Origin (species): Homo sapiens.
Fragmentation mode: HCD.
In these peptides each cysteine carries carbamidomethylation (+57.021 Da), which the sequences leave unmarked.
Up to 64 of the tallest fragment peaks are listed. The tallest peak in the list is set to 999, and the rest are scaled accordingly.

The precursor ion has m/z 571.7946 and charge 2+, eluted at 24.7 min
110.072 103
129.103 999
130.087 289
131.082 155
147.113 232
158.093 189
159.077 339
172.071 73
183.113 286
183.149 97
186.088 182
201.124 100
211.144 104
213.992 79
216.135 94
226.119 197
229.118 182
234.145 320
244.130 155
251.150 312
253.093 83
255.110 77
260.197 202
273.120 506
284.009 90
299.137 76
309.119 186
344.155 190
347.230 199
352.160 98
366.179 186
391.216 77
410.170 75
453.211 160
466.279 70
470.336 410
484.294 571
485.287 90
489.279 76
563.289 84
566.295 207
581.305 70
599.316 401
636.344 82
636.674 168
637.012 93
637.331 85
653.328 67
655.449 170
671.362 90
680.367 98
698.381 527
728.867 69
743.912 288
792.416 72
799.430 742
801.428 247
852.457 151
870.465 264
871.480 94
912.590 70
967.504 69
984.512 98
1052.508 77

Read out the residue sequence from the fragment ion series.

The neutral mass is 1141.575 Da for the 2+ precursor at m/z 571.7946.

For the y series, read from the C-terminus and start from water plus a proton (19.018):
y1 147.113: +128.095 = K
y2 234.145: +87.032 = S
y3 347.230: +113.085 = L/I
y5 599.316: +252.086 = a gap that may be D + H (this step gives no order)
y6 698.381: +99.065 = V
y7 799.430: +101.049 = T
y8 870.465: +71.035 = A
y9 984.512: +114.047 = N
Difference between MH+ and the last y ion: 158.07 = a gap that may be A + S, or G + T (this step gives no order)

Stepping through the b ions from the N-terminus, beginning from a proton (1.007):
b2 159.077: +158.070 = a gap that may be A + S, or G + T (this step gives no order)
b3 273.120: +114.043 = N
b4 344.155: +71.035 = A

Sequence with mass gaps: {158.070}NATV{252.086}LSK. L is written for L/I.

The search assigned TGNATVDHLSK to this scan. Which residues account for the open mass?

158.070 = TG (calculated 158.069)
252.086 = DH (calculated 252.086)
The peptide's calculated mass is 1141.573 Da.

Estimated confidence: 99%
Fragment assignments: imm(H) = 110.072, y1-H2O = 129.103, y1-NH3 = 130.087, a2 = 131.082, y1 = 147.113, int NA-CO = 158.093, b2 = 159.077, int GN = 172.071, int TV-H2O = 183.113, int NA = 186.088, int TV = 201.124, y2-H2O = 216.135, y2 = 234.145, int HL = 251.150, int DH = 253.093, b3-H2O = 255.110, b3 = 273.120, b4 = 344.155, y3 = 347.230, int VDH = 352.160, int DHL = 366.179, y7-H2O++ = 391.216, int TVDH = 453.211, y4-H2O = 466.279, y5-H2O = 581.305, y5 = 599.316, y6 = 698.381, y7 = 799.430, y8-H2O = 852.457, y8 = 870.465, y9 = 984.512